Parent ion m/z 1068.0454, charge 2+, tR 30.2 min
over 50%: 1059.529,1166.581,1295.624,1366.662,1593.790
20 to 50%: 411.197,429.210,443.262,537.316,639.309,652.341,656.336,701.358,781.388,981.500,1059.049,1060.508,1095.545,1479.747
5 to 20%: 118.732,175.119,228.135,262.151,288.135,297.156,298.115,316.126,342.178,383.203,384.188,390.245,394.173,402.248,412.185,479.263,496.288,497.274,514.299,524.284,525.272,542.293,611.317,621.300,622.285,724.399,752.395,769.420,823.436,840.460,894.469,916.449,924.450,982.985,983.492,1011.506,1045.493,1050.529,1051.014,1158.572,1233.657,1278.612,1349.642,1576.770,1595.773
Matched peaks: 1366.662 y12 | 1295.624 y11 | 1166.581 y10 | 1059.529 precursor-NH3^2 | 1593.790 y14 | 537.316 y4 | 1095.545 y9 | 1479.747 y13 | 639.309 b7-NH3 | 981.500 y8 | 411.197 b5-H2O | 652.341 y5 | 429.210 b5 | 656.336 b7 | 781.388 y6 | 262.151 y2 | 769.420 b8 | 175.119 y1 | 752.395 b8-NH3 | 524.284 b6-H2O | 412.185 b5-NH3 | 390.245 y3 | 983.492 y18^2 13C | 514.299 a6 | 342.178 b4 | 525.272 b6-NH3 | 894.469 y7 | 1011.506 y19^2 | 823.436 b9-NH3 | 542.293 b6 | 840.460 b9 | 982.985 y18^2 | 1349.642 y12-NH3 | 1576.770 y14-NH3 | 316.126 int GGNS | 228.135 b3
Best match: IGGNSINLAEANSLEDFKSR (0.99)
Modifications: none
Chemical formula: C90H147N27O33
Calculated monoisotopic mass: 2134.0655 Da
Precursor error: +5.0 ppm
Explained intensity: 71%
Bonds covered: 19 of 19
Order not shown by the fragments: none

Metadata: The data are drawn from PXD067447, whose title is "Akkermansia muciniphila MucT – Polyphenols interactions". The material is from Akkermansia muciniphila ATCC BAA-835. Recorded for this sample: strain: MucT (ATCC BAA-835); material: cells; medium: basal medium; treatment: vehicle control; time: 12 h. The proteins underwent trypsin digestion. Tandem mass spectra were obtained on Orbitrap Exploris 480 by means of HCD fragmentation.